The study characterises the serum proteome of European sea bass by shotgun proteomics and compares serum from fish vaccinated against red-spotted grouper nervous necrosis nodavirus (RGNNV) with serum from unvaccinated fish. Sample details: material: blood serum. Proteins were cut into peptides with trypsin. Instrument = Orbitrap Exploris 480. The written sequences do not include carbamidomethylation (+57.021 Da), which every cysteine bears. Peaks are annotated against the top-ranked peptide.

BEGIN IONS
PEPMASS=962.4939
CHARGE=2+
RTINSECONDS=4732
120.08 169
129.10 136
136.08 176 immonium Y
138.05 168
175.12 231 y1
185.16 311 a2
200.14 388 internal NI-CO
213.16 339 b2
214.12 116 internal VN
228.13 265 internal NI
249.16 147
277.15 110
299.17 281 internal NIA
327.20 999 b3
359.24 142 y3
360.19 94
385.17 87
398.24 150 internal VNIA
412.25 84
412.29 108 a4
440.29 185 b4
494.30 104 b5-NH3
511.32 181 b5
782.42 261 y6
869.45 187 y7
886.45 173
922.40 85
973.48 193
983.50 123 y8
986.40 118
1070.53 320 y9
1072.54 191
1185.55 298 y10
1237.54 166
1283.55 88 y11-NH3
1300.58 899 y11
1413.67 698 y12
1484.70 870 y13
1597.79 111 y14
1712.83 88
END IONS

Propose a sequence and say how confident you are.
LVNIAIDDSNSPYYALR (firm)

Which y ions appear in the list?
y1, y3, y6, y7, y8, y9, y10, y11, y12, y13 and y14.

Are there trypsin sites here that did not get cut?
Missed sites: 0.

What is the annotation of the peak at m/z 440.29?
At m/z 440.29: b4, corresponding to the first 4 residues (LVNI), charge 1+.